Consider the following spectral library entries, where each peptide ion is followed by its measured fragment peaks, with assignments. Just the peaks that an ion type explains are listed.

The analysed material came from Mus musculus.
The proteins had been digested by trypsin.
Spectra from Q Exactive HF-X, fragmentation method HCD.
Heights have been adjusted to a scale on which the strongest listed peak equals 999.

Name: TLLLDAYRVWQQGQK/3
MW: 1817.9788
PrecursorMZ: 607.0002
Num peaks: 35
129.102 204 y1-H2O
130.087 43 y1-NH3
136.076 44 imm Y
147.113 77 y1
186.088 19 int QG
187.144 999 a2
199.181 137 int LL-CO
215.139 390 b2
227.176 50 int LL
257.160 26 y2-H2O
258.143 32 y2-NH3
275.172 16 y2
315.167 17 y3-NH3
328.223 63 b3
332.193 96 y3
342.202 23 int LLD
442.239 19 y4-H2O
443.226 44 y4-NH3
460.250 46 y4
571.285 29 y5-NH3
588.311 42 y5
596.819 23 y9^2
623.824 19 y10-NH3^2
632.334 167 y10^2
681.333 21 y11-NH3^2
689.847 251 y11^2
737.874 32 y12-NH3^2
746.388 350 y12^2
774.386 48 y6
794.418 65 y13-NH3^2
802.931 639 y13^2
859.474 21 y14^2
873.462 20 y7
1029.556 17 y8
1378.686 24 y11
Confidence in the match: 99%

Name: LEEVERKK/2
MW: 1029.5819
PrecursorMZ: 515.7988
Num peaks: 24
72.082 38 imm V
84.045 53 imm E-H2O
84.082 579 imm K-NH3
86.097 265 imm L/I
101.108 83 imm K
102.055 50 imm E
112.087 29 imm R-NH3
129.103 999 y1-H2O
130.087 119 y1-NH3
147.113 261 y1
215.140 347 a2
243.134 222 b2
275.209 36 y2
372.181 82 b3
385.731 44 y6-H2O^2
394.734 115 y6^2
431.309 55 y3
450.250 90 y7-H2O^2
459.257 153 y7^2
560.354 115 y4
659.422 80 y5
788.469 215 y6
884.473 30 b7
917.512 65 y7
Confidence in the match: 99%